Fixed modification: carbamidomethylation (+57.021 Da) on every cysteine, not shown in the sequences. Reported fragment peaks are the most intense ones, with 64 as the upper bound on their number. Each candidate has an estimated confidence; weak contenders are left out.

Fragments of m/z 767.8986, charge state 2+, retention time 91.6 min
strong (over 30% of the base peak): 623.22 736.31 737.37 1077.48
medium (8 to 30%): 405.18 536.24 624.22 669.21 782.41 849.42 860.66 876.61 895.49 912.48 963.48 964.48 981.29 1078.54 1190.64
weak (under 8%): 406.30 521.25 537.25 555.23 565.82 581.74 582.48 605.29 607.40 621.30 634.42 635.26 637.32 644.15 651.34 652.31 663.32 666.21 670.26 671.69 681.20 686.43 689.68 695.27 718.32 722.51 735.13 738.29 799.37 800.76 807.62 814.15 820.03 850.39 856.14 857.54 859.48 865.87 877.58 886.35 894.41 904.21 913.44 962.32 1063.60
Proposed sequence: VGSTLNNILSMRTE
How sure: 99%
Next best: -
Modified residues: none
Monoisotopic mass: 1533.7821 Da
Error: +0.4 ppm
Cleavages seen: 8 of 13
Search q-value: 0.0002
Residues the ladder does not order: V1-T4, R12-E14
Peak assignments: y3 (405.18), y4 (536.24), y5 (623.22), y6 (736.31), y7 (849.42), y8 (963.48), y9 (1077.48), y10 (1190.64), b7 (686.43), b8 (799.37), b9 (912.48), y5-H2O (605.29), b6-NH3 (555.23), b7-NH3 (669.21), b8-NH3 (782.41), b9-H2O (894.41), b9-NH3 (895.49), y3 iso1 (406.30), y4 iso1 (537.25), y5 iso1 (624.22), y6 iso1 (737.37), y7 iso1 (850.39), b9 iso1 (913.44), y8 iso1 (964.48), y9 iso1 (1078.54)

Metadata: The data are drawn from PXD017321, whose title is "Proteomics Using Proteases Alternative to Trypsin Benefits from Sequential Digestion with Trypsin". The origin of the sample is Schizosaccharomyces pombe OY26. Conditions of this sample: strain: oy26; material: whole cell lysate; extract: in-gel digest with GluC. The enzyme used for digestion was Glu-C. The peptide ions were fragmented by CID; the mass spectrometer was LTQ Orbitrap Elite. MS2 resolution: low (0.5 m/z tolerance).